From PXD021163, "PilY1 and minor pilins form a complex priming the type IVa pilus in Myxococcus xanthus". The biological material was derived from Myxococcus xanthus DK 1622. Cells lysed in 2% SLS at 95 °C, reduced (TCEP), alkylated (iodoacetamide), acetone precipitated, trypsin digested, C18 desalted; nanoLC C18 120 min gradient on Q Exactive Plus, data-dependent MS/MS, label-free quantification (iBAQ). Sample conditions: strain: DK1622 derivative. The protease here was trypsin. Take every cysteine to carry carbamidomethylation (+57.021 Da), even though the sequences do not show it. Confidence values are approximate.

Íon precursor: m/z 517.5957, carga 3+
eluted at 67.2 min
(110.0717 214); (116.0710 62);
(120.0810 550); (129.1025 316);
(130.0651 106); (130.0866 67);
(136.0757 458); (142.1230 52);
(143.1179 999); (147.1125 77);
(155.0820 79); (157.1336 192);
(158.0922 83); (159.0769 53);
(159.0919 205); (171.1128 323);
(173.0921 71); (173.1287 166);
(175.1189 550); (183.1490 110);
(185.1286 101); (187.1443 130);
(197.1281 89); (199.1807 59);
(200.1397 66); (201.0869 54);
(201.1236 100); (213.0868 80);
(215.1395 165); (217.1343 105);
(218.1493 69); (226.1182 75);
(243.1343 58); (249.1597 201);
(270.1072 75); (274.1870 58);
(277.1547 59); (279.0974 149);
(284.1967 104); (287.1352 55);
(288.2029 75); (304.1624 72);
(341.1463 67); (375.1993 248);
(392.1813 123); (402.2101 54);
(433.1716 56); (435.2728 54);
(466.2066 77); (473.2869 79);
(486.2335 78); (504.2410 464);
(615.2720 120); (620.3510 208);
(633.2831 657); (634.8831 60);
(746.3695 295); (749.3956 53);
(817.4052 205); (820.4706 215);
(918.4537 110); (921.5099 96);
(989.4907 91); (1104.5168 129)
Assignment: GILYDATALEEAER
Posterior probability: 99%
Elemental formula: C67H107N17O25
Theoretical neutral mass: 1549.7624 Da
Mass error: +1.8 ppm
Explained intensity: 60%
Bonds covered: 12 of 13
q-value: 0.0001
Protein: Glutamate--cysteine ligase (MXAN_5806, Q1D080)
Position in protein: 339-352
Order not fixed by the main ion series: G1-I2
Labelled peaks: 136.08 -> imm Y | 143.12 -> a2 | 155.08 -> AT-H2O internal | 157.13 -> AL-CO internal | 158.09 -> y1-NH3 | 171.11 -> b2 | 173.09 -> AT internal | 175.12 -> y1 | 185.13 -> AL internal | 201.09 -> EA internal | 243.13 -> LE internal | 249.16 -> LY-CO internal | 277.15 -> LY internal | 279.10 -> YD internal | 284.20 -> b3 | 287.14 -> y2-NH3 | 304.16 -> y2 | 375.20 -> y3 | 392.18 -> LYD internal | 486.23 -> y4-H2O | 504.24 -> y4 | 615.27 -> y5-H2O | 633.28 -> y5 | 746.37 -> y6 | 817.41 -> y7 | 918.45 -> y8 | 989.49 -> y9 | 1104.52 -> y10
Likely also present: ITSLFANLR, charge 2, m/z 517.80; its peaks: 215.14 -> b2 | 288.20 -> y2 | 473.29 -> y4 | 620.35 -> y5 | 820.47 -> y7 | 921.51 -> y8